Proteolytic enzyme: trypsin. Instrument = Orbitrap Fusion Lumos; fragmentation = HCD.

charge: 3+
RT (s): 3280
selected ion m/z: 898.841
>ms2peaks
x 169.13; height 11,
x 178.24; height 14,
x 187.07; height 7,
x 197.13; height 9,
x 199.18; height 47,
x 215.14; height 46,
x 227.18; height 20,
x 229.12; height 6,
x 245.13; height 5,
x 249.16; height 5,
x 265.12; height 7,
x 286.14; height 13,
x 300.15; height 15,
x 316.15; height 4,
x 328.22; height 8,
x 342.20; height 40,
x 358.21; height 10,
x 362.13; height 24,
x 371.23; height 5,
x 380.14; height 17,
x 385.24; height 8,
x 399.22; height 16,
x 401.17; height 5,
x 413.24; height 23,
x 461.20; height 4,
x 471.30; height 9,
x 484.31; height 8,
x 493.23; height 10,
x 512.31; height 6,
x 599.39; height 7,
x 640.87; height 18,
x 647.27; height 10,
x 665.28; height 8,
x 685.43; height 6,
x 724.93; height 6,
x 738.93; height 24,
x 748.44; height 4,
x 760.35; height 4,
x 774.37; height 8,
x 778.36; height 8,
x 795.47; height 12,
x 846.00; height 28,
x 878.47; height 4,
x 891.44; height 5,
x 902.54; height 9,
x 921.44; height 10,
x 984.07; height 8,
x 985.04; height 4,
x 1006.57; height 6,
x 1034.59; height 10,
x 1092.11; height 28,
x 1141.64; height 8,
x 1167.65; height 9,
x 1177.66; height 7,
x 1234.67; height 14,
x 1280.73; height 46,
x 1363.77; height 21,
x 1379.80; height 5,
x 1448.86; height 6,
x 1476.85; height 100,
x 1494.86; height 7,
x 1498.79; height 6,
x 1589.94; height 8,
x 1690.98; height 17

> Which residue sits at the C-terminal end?
Valine, i.e. V.

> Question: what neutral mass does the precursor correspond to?
2693.501 Da; that is (m/z − 1.00728) times 3.

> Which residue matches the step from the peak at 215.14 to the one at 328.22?
The step is 113.08; leucine or isoleucine (L/I) has residue mass 113.08 and matches it.

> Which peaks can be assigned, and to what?
y2 +PV = 215.14 | y3 +L = 328.22 | y6 +PFL = 685.43 | y13 = 1494.86 | y15 +PV = 1690.98 | y15++ = 846.00 | y16++ +I = 902.54 | y17++ +Y = 984.07 | y18++ +T = 1034.59 | y19++ +D = 1092.11 | y20++ +V = 1141.64 | y22++ +DA = 1234.67 | b2 +LL = 227.18 | b3 +D = 342.20 | b4 +A = 413.24 | b5 +V = 512.31 | b8 +DTY = 891.44 | y2-H2O = 197.13 | y12-H2O = 1379.80 | y13-H2O = 1476.85 | y13-H2O++ = 738.93 | a2 = 199.18 | a4 = 385.24 | a5 = 484.31 | int DA = 187.07 | int LD = 229.12 | int PF = 245.13 | int TY = 265.12 | int DAV = 286.14 | int LDA = 300.15 | int VDT = 316.15 | int PFL = 358.21 | int DTY-H2O = 362.13 | int LEK = 371.23 | int DTY = 380.14 | int LDAV = 399.22 | int DAVD = 401.17 | int PFLL = 471.30 | int DTYI = 493.23

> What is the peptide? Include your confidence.
LLDAVDTYIPVPARDLEKPFLLPV
Estimated confidence: 0.99

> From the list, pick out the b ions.
b2, b3, b4, b5 and b8.

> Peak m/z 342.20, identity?
Assignment for m/z 342.20: b3, i.e. the first 3 residues (LLD), charge 1+.